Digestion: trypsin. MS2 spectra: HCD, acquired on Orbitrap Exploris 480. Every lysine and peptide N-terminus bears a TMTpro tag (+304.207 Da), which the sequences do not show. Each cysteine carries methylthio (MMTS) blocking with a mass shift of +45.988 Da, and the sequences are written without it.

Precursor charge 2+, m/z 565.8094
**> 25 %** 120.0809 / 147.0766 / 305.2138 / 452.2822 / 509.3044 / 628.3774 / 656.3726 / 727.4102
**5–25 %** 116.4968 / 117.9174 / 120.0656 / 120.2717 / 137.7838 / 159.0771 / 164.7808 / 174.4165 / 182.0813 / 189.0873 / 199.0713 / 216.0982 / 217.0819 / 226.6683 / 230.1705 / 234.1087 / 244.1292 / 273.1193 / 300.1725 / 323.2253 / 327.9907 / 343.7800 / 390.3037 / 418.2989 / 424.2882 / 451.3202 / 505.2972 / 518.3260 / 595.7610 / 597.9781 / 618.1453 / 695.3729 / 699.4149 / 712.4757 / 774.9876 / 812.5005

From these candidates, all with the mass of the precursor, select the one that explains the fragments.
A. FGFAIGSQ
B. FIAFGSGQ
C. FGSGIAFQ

Option: A; peptide: FGFAIGSQ. In terms of matched b and y ions, the counts are 6 for A, 2 for B and 3 for C.

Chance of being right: 0.98
Assignments: y1 147.0766, imm F 120.0809, b3 656.3726, b4 727.4102, b2 509.3044, b1 452.2822, cleaved tag 305.2138, a3 628.3774, y2 234.1087, a1 424.2882, y2-NH3 217.0819, y2-H2O 216.0982, a4 699.4149, y3-H2O 273.1193